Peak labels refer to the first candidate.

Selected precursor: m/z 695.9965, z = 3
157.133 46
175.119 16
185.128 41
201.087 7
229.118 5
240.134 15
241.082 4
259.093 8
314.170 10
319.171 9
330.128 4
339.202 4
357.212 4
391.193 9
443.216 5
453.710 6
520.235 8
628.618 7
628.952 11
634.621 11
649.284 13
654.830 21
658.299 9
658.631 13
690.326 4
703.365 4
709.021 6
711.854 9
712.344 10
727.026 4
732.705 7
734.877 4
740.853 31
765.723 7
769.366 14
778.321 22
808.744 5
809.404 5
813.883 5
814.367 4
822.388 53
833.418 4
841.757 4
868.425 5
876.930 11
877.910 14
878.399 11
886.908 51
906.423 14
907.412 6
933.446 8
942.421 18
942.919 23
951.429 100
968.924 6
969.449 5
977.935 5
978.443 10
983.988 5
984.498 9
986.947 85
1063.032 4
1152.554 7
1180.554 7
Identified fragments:
* 175.12 = y1+ +R
* 391.19 = y3+ +SE
* 520.24 = y4+ +E
* 649.28 = y5+ +E
* 906.42 = y7+ +KE
* 453.71 = y7++
* 1152.55 = y9+ +FV
* 712.34 = y11++ +DR
* 740.85 = y12++ +G
* 822.39 = y13++ +Y
* 886.91 = y14++ +E
* 951.43 = y15++ +E
* 634.62 = y15+++
* 986.95 = y16++ +A
* 658.30 = y16+++
* 185.13 = b2+ +LA
* 314.17 = b3+ +E
* 443.22 = b4+ +E
* 778.32 = b7+ +YGD
* 1180.55 = b10+ +RFV
* 654.83 = b11++ +K
* 813.88 = y13-NH3++
* 877.91 = y14-H2O++
* 878.40 = y14-NH3++
* 942.42 = y15-H2O++
* 942.92 = y15-NH3++
* 977.94 = y16-H2O++
* 978.44 = y16-NH3++
* 157.13 = a2+
* 690.33 = precursor-NH3+++
* 201.09 = internal AE
* 241.08 = internal EE-H2O
* 259.09 = internal EE
* 330.13 = internal AEE
* 339.20 = internal VKE-H2O
* 357.21 = internal VKE
* 658.63 = y16+++ isotope
First choice: LAEEYGDRFVKEEESER
Posterior probability: 99%
Modifications: none; Monoisotopic mass: 2084.9651 Da; Error: +1.2 ppm; Cleavages seen: 14 of 16; Protein: Arginine--tRNA ligase (argS, A0ABN3ZG68); Location: 214-230; Neutral mass: 2084.968 Da

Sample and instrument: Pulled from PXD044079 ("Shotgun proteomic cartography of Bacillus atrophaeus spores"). The sample is from Bacillus atrophaeus ATCC 9372. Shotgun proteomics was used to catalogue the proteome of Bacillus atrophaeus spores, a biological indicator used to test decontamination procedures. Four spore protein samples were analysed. Sample conditions: strain: ATCC 9372; material: spores; extract: SDS-PAGE single band, trypsin digest. The peptides come from proteins digested with trypsin. The instrument in this experiment was Q Exactive HF.